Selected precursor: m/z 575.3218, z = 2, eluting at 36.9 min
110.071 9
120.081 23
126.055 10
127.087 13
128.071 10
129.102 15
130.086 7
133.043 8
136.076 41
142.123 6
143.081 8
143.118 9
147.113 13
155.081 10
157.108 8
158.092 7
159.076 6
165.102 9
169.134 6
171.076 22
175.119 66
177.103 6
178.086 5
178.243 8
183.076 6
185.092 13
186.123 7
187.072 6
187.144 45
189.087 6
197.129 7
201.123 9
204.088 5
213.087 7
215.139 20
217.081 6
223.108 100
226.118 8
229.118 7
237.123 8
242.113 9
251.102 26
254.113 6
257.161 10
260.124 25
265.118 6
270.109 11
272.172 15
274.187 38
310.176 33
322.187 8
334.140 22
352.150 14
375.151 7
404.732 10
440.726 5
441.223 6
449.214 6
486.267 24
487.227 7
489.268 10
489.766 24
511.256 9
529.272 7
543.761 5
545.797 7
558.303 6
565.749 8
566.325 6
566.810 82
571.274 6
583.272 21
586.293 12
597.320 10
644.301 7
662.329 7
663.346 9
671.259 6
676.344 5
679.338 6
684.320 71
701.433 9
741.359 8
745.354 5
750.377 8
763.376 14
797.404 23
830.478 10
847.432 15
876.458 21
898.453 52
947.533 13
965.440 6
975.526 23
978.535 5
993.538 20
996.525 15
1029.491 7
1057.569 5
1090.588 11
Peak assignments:
parent-NH3++	566.81
y1	175.12
Y immonium	136.08
y2	274.19
b8	975.53
b7	876.46
y8	993.54
b6	763.38
a8	947.53
y7	830.48
y2-NH3	257.16
y6	701.43
y1-H2O	157.11
y1-NH3	158.09
b3	449.21
b5	676.34
First choice: RYEINSLVR
P(correct): 99%
Modified residues: none; Elemental formula: C50H84N16O15; Calculated monoisotopic mass: 1148.6302 Da; Bond coverage: 7 of 8; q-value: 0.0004; From protein: Aggrecan core protein (ACAN, P16112); Measured neutral mass: 1148.629 Da; Residues whose order the peaks leave open: I4-N5

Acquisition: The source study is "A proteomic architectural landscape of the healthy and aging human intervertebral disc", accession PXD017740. The sample was prepared from Homo sapiens. The sample: material: intervertebral disc; extract: 4M guanidine hydrochloride extract, tryptic peptides; fraction: high pH reversed-phase fraction 2. Proteins were cut into peptides with trypsin. Mass spectrometer Orbitrap Fusion Lumos, fragmentation HCD.